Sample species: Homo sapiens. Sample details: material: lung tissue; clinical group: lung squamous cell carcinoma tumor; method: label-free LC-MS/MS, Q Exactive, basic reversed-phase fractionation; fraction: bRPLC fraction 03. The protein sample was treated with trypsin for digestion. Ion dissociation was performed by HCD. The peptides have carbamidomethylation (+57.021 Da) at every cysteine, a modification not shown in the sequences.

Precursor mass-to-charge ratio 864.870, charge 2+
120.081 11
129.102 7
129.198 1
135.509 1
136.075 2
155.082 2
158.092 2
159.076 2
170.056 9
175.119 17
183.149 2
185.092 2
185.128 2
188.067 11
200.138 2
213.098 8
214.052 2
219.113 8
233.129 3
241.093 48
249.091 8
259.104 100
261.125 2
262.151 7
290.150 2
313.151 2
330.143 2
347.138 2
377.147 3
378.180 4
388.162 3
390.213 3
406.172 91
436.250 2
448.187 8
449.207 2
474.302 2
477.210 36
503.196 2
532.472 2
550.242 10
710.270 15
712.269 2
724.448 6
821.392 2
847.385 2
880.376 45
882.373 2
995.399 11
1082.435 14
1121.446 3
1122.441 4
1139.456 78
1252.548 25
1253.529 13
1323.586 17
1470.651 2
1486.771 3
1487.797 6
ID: [Carbamyl]-GSAFAIGSDGLCCQSR
Certainty: fairly high
Other candidates: none in contention
Monoisotopic mass: 1727.7356 Da
Share of listed intensity explained: 84%
Cleavages seen: 13 of 15
Protein match: ATP-dependent RNA helicase DDX1 (DDX1, Q92499)
Residues: 99-114
Neutral mass: 1727.725 Da
Order not fixed by the main ion series: G1-S2, G10-L11
Peak annotations: 120.081: imm(F) | 158.092: y1-17 | 159.076: internal-SA | 170.056: b2-18 | 175.119: y1 | 185.128: internal-AI | 188.067: b2 | 219.113: internal-AF | 241.093: b3-18 | 259.104: b3 | 262.151: y2 | 290.150: internal-AFA | 378.180: a4 | 388.162: b4-18 | 390.213: y3 | 406.172: b4 | 477.210: b5 | 550.242: y4 | 710.270: y5 | 880.376: y7 | 995.399: y8 | 1082.435: y9 | 1121.446: y10-18 | 1122.441: y10-17 | 1139.456: y10 | 1252.548: y11 | 1323.586: y12 | 1470.651: y13